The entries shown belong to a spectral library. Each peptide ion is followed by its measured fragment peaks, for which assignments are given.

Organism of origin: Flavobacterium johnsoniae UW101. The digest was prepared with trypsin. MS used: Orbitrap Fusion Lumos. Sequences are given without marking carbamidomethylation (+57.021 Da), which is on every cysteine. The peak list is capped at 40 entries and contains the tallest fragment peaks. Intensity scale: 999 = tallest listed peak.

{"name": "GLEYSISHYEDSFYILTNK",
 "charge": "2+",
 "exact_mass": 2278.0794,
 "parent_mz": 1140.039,
 "peak_list": [[261.154, 999, "y(2)"], [362.202, 915, "y(3)"], [475.286, 697, "y(4)"], [1691.709, 557, "b(14)"], [1528.648, 482, "b(13)"], [171.112, 378, "b(2)"], [300.154, 367, "b(3)"], [1510.637, 350, "b(13)-H2O"], [244.128, 343, "y(2)-NH3"], [1050.482, 327, "b(9)"], [226.117, 324], [1029.389, 318], [1381.581, 315, "b(12)"], [1294.551, 315, "b(11)"], [1142.472, 302], [1363.569, 294, "b(12)-H2O"], [225.097, 288, "internal-SH"], [848.317, 271], [887.421, 249, "b(8)"], [588.369, 235, "y(5)"], [1179.526, 231, "b(10)"], [1617.753, 213], [751.431, 197, "y(6)"], [632.229, 196], [1229.503, 191], [1804.787, 181, "b(15)"], [869.411, 180, "b(8)-H2O"], [345.176, 176, "y(3)-NH3"], [942.358, 174], [1500.659, 173, "a(13)"], [1077.554, 165], [550.248, 160, "b(5)"], [1055.445, 160], [1393.656, 159], [866.327, 155], [388.160, 155, "internal-SHY"], [1664.716, 153], [209.091, 153], [859.429, 153, "a(8)"], [1256.560, 152]]}
Conf.: firm

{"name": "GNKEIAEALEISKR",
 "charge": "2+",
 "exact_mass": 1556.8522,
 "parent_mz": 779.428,
 "peak_list": [[1016.568, 999, "y(9)"], [1129.651, 745, "y(10)"], [1258.691, 471, "y(11)"], [945.531, 374, "y(8)"], [816.489, 356, "y(7)"], [429.207, 320, "b(4)"], [411.197, 206, "b(4)-H2O"], [175.118, 200, "y(1)"], [226.117, 180], [503.328, 167, "y(4)"], [745.453, 153, "y(6)"], [283.139, 134, "b(3)-NH3"], [632.370, 116, "y(5)"], [714.407, 106], [300.165, 91, "b(3)"], [390.244, 88, "y(3)"], [1240.680, 84, "y(11)-H2O"], [542.291, 83, "b(5)"], [394.170, 82], [412.181, 78, "b(4)-NH3"], [282.155, 77, "b(3)-H2O"], [265.128, 75], [240.133, 65, "internal-KE-H2O"], [999.544, 55, "y(9)-NH3"], [693.899, 53, "y(12)++"], [514.296, 50, "a(5)"], [373.217, 49, "y(3)-NH3"], [486.302, 43, "y(4)-NH3"], [713.405, 42], [514.248, 41], [998.559, 38, "y(9)-H2O"], [927.521, 38, "y(8)-H2O"], [303.213, 36, "y(2)"], [258.143, 36, "internal-KE"], [172.071, 36, "b(2)"], [525.267, 35, "b(5)-NH3"], [627.331, 33], [272.123, 32, "internal-AEA"], [314.170, 32, "internal-EIA"], [208.107, 31]]}
Conf.: firm

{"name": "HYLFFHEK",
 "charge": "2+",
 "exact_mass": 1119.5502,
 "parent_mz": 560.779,
 "peak_list": [[110.070, 999, "immonium H"], [273.133, 350, "a(2)"], [301.128, 347, "b(2)"], [983.496, 315, "y(7)"], [708.346, 272, "b(5)"], [820.429, 230, "y(6)"], [285.133, 195], [413.212, 175, "y(3)"], [129.101, 170, "y(1)-H2O"], [257.138, 160], [147.112, 141, "y(1)"], [396.201, 125, "b(3)-H2O"], [836.446, 115], [267.107, 100, "internal-HE"], [707.346, 99, "y(5)"], [680.351, 93, "a(5)"], [130.085, 83, "y(1)-NH3"], [639.378, 81], [423.205, 74, "b(6)++"], [260.195, 73], [276.154, 68, "y(2)"], [674.325, 67], [545.284, 54, "internal-LFFH"], [446.260, 53], [228.112, 52], [430.185, 48], [136.075, 45, "immonium Y"], [861.381, 42], [138.065, 41], [547.263, 41], [432.201, 41, "internal-FFH"], [487.727, 39, "b(7)++"], [837.387, 38], [673.383, 38], [277.154, 37, "internal-YL"], [120.080, 36, "immonium F"], [817.408, 35], [517.290, 34], [965.482, 32, "y(7)-H2O"], [240.133, 31]]}
Conf.: firm

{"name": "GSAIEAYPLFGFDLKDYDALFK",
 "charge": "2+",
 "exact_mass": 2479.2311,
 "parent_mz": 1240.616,
 "peak_list": [[1788.906, 999, "y(15)"], [198.086, 796, "b(3)-H2O"], [677.325, 612, "internal-PLFGFD"], [294.180, 587, "y(2)"], [1311.616, 582], [1112.590, 545, "y(9)"], [478.300, 492, "y(4)"], [398.165, 480], [1432.702, 475, "y(12) M+1"], [314.170, 471, "internal-AIE"], [1431.702, 463, "y(12)"], [416.175, 462], [1033.529, 450], [183.148, 425], [999.507, 423, "y(8)"], [871.414, 414, "y(7)"], [756.388, 406, "y(6)"], [529.259, 402, "b(6)"], [301.186, 386], [211.143, 355], [790.405, 348], [1579.774, 342, "y(13) M+1"], [511.248, 342, "b(6)-H2O"], [380.154, 340], [243.133, 340], [1495.735, 330], [334.138, 329], [1578.773, 316, "y(13)"], [895.460, 313], [561.227, 308], [1382.653, 303], [467.190, 297, "internal-FGFD"], [327.128, 286], [918.502, 279], [501.264, 273, "a(6)"], [1227.621, 271, "y(10)"], [345.139, 266], [1196.590, 252], [358.211, 248, "internal-PLF"], [576.263, 240]]}
Conf.: good